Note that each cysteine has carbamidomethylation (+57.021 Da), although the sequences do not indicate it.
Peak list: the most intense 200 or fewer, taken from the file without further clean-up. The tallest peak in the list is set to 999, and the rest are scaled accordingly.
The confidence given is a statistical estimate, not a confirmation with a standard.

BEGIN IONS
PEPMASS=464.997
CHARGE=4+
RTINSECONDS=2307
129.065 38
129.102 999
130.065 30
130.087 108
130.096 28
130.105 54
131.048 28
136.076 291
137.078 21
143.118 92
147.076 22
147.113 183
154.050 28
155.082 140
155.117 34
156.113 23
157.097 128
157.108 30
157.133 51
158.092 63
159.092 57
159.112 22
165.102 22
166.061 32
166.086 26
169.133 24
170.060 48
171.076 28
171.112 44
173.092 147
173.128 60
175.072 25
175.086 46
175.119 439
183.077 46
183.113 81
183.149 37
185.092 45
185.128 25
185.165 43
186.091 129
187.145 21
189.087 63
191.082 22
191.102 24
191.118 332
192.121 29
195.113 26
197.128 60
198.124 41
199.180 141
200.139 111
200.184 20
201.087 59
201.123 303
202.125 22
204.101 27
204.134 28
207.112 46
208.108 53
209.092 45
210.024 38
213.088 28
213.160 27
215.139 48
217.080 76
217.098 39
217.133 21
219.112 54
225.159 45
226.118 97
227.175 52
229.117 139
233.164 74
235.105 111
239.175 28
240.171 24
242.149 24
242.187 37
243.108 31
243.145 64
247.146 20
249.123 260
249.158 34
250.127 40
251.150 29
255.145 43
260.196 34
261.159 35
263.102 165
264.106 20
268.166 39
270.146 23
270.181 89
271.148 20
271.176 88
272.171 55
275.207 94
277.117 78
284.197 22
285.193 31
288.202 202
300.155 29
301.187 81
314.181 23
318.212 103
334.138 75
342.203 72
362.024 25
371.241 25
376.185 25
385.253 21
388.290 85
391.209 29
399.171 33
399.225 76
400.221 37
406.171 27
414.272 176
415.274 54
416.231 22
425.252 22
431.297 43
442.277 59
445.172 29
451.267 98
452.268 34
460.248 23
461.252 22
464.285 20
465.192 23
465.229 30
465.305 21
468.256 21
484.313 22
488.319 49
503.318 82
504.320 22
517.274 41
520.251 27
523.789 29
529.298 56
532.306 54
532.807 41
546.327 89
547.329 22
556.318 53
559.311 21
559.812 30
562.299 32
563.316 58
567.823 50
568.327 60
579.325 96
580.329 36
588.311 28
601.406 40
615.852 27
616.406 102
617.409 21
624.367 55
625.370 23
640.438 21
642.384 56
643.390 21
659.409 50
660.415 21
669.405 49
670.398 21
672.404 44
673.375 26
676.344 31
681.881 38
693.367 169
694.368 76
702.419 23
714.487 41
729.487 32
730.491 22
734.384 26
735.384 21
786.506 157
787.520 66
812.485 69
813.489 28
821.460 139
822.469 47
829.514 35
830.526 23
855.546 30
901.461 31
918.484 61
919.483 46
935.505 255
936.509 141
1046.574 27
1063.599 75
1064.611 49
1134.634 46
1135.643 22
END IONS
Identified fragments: 175.119 y1 +R, 288.202 y2 +L, 451.267 y3 +Y, 579.325 y4 +Q, 693.367 y5 +N, 821.460 y6 +K, 935.505 y7 +N, 468.256 y7^2+, 1063.599 y8 +K, 532.306 y8^2+, 1134.634 y9 +A, 567.823 y9^2+, 624.367 y10^2+ +L, 681.881 y11^2+ +D, 277.117 b2 +FE, 157.108 y1-18, 158.092 y1-17, 271.176 y2-17, 562.299 y4-17, 676.344 y5-17, 918.484 y7-17, 1046.574 y8-17, 523.789 y8-17^2+, 559.311 y9-17^2+, 615.852 y10-17^2+, 249.123 a2, 300.155 internal DLA, 314.181 internal AKN, 334.138 internal AFD, 371.241 internal KNK, 376.185 internal FDL, 406.171 internal NQY, 442.277 internal AKNK, 136.076 Imm-Y, 137.078 Imm-Y isotope, 250.127 a2 isotope, 452.268 y3 isotope, 532.807 y8^2+ isotope, 568.327 y9^2+ isotope, 580.329 y4 isotope, 694.368 y5 isotope, 822.469 y6 isotope, 919.483 y7-17 isotope, 936.509 y7 isotope, 1064.611 y8 isotope, 1135.643 y9 isotope
Suggested sequence: FEAFDLAKNKNQYLR
Estimated confidence: 99%
Close rivals: -
Modified residues: none
Calculated mass: 1855.9581 Da
Explained intensity: 29%
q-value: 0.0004
Precursor neutral mass: 1855.959 Da
Order not fixed by the main ion series: F1-E2, A3-F4

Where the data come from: Cleaved with trypsin. Fragmentation: HCD.